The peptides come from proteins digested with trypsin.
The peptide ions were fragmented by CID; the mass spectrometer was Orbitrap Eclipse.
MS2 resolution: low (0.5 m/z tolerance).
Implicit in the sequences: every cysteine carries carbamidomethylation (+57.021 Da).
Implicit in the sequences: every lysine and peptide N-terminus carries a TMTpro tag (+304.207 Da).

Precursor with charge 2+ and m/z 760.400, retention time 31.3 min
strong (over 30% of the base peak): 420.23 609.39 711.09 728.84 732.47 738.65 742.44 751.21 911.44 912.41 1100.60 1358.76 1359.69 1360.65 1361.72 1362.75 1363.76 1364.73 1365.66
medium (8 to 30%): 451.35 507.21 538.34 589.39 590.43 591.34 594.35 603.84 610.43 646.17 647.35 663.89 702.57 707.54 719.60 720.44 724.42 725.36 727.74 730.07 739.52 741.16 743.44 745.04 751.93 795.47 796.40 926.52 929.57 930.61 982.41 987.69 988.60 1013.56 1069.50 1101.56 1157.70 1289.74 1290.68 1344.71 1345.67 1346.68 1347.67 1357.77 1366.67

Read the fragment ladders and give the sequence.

The precursor at m/z 760.400, charge 2+, has a neutral mass of 1518.785 Da.

y ions, from the C-terminus, starting at water plus a proton (19.018):
y1 451.35: +432.33 = K(+304.21)
y2 538.34: +86.99 = S
y3 609.39: +71.05 = A
y4 724.42: +115.03 = D
y5 795.47: +71.05 = A
y6 926.52: +131.05 = M
y7 1013.56: +87.04 = S
y8 1100.60: +87.04 = S
Delta (MH+ - last y): 419.19 = D with the terminal +304.21

We read the b series from the N-terminus, starting from a proton (1.007):
b1 420.23: +419.22 = D with the terminal +304.21
b2 507.21: +86.98 = S
b3 594.35: +87.14 = S
b4 725.36: +131.01 = M
b? 911.44: +186.08 = possibly W, or A + D, or E + G, or S + V
b? 982.41: +70.97 = A
b? 1069.50: +87.09 = S
Difference between MH+ less water and the last b ion: 432.28 = K(+304.21)

Assigned peptide DSSMADASK, theoretical mass 1518.785 Da.

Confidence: very high
Fragment ions: {"b1": 420.23, "y1": 451.35, "b2": 507.21, "y2": 538.34, "b3": 594.35, "y3": 609.39, "y3 isotope": 610.43, "y4": 724.42, "b4": 725.36, "precursor-H2O^2": 751.21, "y5": 795.47, "b6": 911.44, "b6 isotope": 912.41, "y6": 926.52, "b7": 982.41, "y7": 1013.56, "b8": 1069.50, "y8": 1100.60, "y8 isotope": 1101.56}